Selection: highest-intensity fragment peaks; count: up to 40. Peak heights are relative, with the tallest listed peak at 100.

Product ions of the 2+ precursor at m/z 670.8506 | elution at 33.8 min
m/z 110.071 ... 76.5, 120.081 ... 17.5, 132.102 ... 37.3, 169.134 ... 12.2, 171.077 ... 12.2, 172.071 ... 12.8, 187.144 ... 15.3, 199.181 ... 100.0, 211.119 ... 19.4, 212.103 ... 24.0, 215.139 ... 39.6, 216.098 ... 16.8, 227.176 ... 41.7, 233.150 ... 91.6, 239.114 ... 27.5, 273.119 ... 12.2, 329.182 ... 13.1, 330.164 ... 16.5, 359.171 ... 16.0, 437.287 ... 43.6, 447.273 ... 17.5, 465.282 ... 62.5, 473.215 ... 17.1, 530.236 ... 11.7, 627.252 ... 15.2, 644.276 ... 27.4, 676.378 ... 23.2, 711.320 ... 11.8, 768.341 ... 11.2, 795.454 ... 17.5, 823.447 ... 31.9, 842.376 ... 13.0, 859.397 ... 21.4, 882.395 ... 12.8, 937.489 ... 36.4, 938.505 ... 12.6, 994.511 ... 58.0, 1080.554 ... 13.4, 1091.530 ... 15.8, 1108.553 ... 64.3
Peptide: IITHPNFNGNTL
Confidence: 99%
Could also be: none
Modified residues: none
Elemental formula: C60H93N17O18
Mass error: -1.3 ppm
Bonds covered: 8 of 11
Source protein: Trypsin (P00761)
Peptide ends: one end was not made by the enzyme
Peak labels:
| m/z | ion |
|---|---|
| 132.102 | y1 +L |
| 233.150 | y2 +T |
| 227.176 | b2 +II |
| 465.282 | b4 +TH |
| 676.378 | b6 +PN |
| 823.447 | b7 +F |
| 937.489 | b8 +N |
| 994.511 | b9 +G |
| 1108.553 | b10 +N |
| 215.139 | y2-H2O |
| 329.182 | y3-H2O |
| 330.164 | y3-NH3 |
| 859.397 | y8-NH3 |
| 447.273 | b4-H2O |
| 1091.530 | b10-NH3 |
| 199.181 | a2 |
| 437.287 | a4 |
| 795.454 | a7 |
| 1080.554 | a10 |
| 172.071 | NG internal |
| 211.119 | TH-CO internal |
| 212.103 | PN internal |
| 216.098 | NT internal |
| 239.114 | TH internal |
| 273.119 | GNT internal |
| 359.171 | PNF internal |
| 473.215 | PNFN internal |
| 530.236 | PNFNG internal |
| 644.276 | PNFNGN internal |
| 110.071 | imm H |
| 120.081 | imm F |

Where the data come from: The material is from Homo sapiens. The sample: strain: HEK293T; material: cells, anti-FLAG immunoprecipitate (DVL3 gel band); genotype: FLAG-DVL3 overexpression; treatment: RIPK4 co-expression; extract: unenriched digest. Protease for the digest: trypsin. These are HCD spectra acquired on LTQ Orbitrap Elite.